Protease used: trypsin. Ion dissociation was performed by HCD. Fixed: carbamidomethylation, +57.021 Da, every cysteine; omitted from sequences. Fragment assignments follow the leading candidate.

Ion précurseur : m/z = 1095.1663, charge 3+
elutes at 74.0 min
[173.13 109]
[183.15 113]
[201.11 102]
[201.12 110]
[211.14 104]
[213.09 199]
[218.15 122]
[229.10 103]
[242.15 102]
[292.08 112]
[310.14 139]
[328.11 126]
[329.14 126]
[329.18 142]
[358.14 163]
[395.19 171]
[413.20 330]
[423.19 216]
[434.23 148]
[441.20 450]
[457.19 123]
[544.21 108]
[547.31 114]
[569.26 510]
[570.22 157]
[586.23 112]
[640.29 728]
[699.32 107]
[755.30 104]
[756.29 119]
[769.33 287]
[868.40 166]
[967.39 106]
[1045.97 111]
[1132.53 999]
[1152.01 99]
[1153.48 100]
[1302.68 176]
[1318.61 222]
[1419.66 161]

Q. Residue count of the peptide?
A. Number of residues: 29.

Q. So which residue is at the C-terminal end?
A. Residue: lysine (K).

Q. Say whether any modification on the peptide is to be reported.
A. Yes: cyclisation to pyroglutamate on the N-terminus.

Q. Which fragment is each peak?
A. 183.15 internal IP-CO; 201.11 internal PM-CO; 201.12 y2-NH3; 211.14 internal IP; 213.09 a2; 218.15 y2; 229.10 internal PM; 242.15 internal LQ; 310.14 internal PDP; 328.11 b3; 329.14 internal QAE; 329.18 y3-H2O; 358.14 internal PME; 413.20 a4; 423.19 b4-H2O; 434.23 y4; 441.20 b4; 457.19 internal PTEE; 544.21 internal PMEGE; 547.31 y5; 569.26 b5; 570.22 internal PDPME; 586.23 internal PTEEE; 640.29 b6; 699.32 internal PTEEEL; 769.33 b7; 868.40 b8; 1045.97 y18²⁺; 1132.53 y10; 1152.01 y20²⁺; 1318.61 y11; 1419.66 y12

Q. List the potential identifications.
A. [Gln->pyro-Glu]-QESLQAEVIPDPMEGEQTWPTEEELSEAK 0.99

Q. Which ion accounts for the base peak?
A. The m/z 1132.53 peak is y10, meaning the last 10 residues (PTEEELSEAK), charge 1+.

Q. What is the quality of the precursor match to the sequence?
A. By calculation the m/z is 1095.1660, which means an error of +0.3 ppm.

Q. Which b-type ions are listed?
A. b3, b4, b5, b6, b7 and b8.

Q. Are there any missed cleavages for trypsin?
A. Missed sites: 0.